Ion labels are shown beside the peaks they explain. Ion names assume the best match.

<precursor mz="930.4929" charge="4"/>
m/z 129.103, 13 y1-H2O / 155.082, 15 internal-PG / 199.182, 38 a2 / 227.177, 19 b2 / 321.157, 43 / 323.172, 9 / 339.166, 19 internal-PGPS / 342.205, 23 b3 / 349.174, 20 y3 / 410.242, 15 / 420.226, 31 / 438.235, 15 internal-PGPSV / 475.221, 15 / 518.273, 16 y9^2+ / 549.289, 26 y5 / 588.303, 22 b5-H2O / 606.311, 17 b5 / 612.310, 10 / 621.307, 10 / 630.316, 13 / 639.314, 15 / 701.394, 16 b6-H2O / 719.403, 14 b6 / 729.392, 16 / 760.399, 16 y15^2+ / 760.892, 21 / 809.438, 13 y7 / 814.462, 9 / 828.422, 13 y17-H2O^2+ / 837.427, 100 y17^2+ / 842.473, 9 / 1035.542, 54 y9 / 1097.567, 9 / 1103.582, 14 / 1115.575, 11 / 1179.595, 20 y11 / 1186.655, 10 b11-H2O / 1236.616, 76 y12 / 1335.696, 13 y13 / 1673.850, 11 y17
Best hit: ILDYTIIEATAIKEDGSIVPGPSVGGSPEFITVSDK (0.90)
Modified residues: none
Molecular formula: C167H268N38O57
Calculated monoisotopic mass: 3717.9241 Da
Backbone bonds with an ion: 13 of 35
Observed mass: 3717.942 Da

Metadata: Biological source: Saccharomyces cerevisiae. Digested with trypsin. The experiment used HCD for fragmentation.